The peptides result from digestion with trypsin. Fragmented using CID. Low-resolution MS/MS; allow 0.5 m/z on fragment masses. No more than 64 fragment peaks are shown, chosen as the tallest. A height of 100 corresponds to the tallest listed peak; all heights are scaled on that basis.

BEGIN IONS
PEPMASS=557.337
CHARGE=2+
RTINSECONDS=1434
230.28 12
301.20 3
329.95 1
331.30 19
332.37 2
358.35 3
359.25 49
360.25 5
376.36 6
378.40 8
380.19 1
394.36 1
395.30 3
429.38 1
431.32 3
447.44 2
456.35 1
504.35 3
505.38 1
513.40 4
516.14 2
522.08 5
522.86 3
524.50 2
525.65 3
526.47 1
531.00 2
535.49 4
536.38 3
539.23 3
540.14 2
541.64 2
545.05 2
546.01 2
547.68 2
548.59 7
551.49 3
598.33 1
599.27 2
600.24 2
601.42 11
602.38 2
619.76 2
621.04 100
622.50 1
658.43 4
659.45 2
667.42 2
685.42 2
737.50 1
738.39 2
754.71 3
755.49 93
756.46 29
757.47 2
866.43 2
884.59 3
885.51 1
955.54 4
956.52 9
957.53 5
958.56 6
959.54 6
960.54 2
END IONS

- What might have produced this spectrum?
  [TMT6plex]-EPGPGAK[TMT6plex] (almost certain, 99%)

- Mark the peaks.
  755.49  y6
359.25  b1
756.46  y6 13C
331.30  a1
601.42  y4
378.40  y6^2+
376.36  y1
360.25  b1 13C
513.40  b3
658.43  y5
504.35  y3
301.20  y4^2+
358.35  y1-H2O
738.39  b6
447.44  y2
602.38  y4 13C
659.45  y5 13C
667.42  b5
505.38  y3 13C

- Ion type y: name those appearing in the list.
  y1, y2, y3, y4, y5 and y6.